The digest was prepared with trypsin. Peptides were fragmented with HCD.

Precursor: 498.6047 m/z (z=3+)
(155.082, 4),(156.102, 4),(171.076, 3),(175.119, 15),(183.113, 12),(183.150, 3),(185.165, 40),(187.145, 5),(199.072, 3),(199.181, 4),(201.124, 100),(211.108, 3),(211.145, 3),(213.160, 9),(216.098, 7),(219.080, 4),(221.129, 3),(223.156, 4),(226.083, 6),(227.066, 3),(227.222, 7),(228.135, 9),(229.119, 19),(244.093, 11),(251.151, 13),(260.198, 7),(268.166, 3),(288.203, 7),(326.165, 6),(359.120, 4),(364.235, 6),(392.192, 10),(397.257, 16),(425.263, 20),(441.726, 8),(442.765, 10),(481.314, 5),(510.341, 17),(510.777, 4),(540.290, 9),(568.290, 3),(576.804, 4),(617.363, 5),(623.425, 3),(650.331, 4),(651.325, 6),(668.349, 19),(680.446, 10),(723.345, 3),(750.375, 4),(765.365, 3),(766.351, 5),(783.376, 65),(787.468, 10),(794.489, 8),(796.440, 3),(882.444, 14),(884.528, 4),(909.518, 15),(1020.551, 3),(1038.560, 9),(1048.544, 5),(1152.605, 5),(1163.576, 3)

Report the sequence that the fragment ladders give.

Neutral precursor mass: 1492.792 Da, from m/z 498.6047 at charge 3+.

Take water plus a proton (19.018) as the start and read the y series from the C-terminus:
y2 260.198: +241.180 = possibly K + L/I
y3 397.257: +137.059 = H
y4 510.341: +113.084 = L/I
y5 623.425: +113.084 = L/I
y6 680.446: +57.021 = G
y7 794.489: +114.043 = N
y8 909.518: +115.029 = D
y9 1038.560: +129.042 = E
y10 1152.605: +114.045 = N
Last y ion to whole peptide (MH+): 341.19 = an unassigned stretch

Together the steps give [341.19]NEDNGLLH[241.180], with each open stretch written as its mass. Leu and Ile weigh the same, so both are written L.

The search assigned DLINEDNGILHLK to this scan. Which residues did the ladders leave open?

Gap 341.19 -> DLI (341.195)
Gap 241.180 -> LK (241.179)
Its calculated mass is 1492.789 Da, and the precursor gives 1492.792.

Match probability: 99%
Fragment annotation: {"a2": 201.124, "b2-H2O": 211.108, "b2": 229.119, "y2": 260.198, "internal NED": 359.120, "internal ILH": 364.235, "y3": 397.257, "y4": 510.341, "y9-H2O^2": 510.777, "y10-NH3^2": 568.290, "y10^2": 576.804, "y5": 623.425, "y6": 680.446, "y7": 794.489, "y8": 909.518, "y9-H2O": 1020.551, "y9": 1038.560, "y10": 1152.605}